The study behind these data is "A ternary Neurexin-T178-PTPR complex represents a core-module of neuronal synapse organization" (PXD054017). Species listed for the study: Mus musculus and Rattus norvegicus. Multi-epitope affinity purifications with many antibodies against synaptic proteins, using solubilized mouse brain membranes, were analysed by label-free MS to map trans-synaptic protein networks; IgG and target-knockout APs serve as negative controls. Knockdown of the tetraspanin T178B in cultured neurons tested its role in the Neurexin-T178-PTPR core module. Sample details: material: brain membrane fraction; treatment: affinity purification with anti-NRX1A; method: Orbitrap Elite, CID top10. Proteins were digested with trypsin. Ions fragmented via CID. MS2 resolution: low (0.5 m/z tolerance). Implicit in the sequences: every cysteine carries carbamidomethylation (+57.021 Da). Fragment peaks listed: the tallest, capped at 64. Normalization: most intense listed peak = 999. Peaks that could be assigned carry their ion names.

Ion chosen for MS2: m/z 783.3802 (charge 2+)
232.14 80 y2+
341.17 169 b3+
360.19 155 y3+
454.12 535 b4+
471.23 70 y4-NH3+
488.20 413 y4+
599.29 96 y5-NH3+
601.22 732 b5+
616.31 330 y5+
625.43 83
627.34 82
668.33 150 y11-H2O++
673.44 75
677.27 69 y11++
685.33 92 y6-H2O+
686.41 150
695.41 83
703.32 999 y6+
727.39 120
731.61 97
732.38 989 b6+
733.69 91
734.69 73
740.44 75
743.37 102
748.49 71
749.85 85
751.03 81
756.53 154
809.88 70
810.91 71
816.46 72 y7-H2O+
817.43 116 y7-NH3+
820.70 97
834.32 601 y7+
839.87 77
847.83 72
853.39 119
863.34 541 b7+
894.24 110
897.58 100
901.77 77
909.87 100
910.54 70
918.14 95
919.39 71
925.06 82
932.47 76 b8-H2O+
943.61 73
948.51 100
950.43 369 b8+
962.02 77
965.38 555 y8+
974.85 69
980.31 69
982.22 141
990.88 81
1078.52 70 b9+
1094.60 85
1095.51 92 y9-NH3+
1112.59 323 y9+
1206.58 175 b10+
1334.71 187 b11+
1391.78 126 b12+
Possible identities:
1. [Formyl]-LAQLFMMSQQQGR (prob. 90%)
Modifications: formylation on the N-terminus | Elemental formula: C66H108N20O20S2 | Monoisotopic mass: 1564.7490 Da | Explained intensity: 71% | Bond coverage: 11 of 12 | Residues whose order the peaks leave open: L1-A2